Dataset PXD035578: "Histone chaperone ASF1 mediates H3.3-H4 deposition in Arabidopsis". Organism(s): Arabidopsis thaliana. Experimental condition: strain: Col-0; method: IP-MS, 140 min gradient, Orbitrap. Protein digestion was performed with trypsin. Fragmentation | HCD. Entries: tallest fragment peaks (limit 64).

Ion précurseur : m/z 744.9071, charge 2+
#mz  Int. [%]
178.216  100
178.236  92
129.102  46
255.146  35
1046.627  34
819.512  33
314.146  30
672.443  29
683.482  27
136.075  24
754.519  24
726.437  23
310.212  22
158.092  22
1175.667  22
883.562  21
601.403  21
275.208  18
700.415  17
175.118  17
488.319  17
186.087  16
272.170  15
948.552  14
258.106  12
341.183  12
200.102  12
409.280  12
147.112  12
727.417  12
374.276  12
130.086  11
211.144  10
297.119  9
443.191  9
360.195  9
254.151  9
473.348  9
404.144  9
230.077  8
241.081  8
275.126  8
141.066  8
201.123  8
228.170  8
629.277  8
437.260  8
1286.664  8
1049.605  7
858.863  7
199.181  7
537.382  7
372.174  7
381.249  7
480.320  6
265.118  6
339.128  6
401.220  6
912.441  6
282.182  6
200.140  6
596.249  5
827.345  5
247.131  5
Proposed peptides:
1. NAQEYEAPLVVKK [99%]
Mods: none; Formula: C67H109N17O21; Precursor mass error: +0.8 ppm; Share of listed intensity explained: 37%; Cleavages seen: 10 of 12; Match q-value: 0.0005; Neutral mass: 1487.800 Da; Peptide ends: one end was not made by the enzyme
Ions assigned:
129.102	y(1)-H2O+
130.086	y(1)-NH3+
136.075	immonium Y
147.112	y(1)+
158.092	a(2)+
186.087	b(2)+
275.208	y(2)+
282.182	int(APL)
297.119	b(3)-NH3+
310.212	int(PLV)
314.146	b(3)+
374.276	y(3)+
381.249	int(APLV)
409.280	int(PLVV)
443.191	b(4)+
473.348	y(4)+
683.482	y(6)+
754.519	y(7)+
883.562	y(8)+
1046.627	y(9)+
1175.667	y(10)+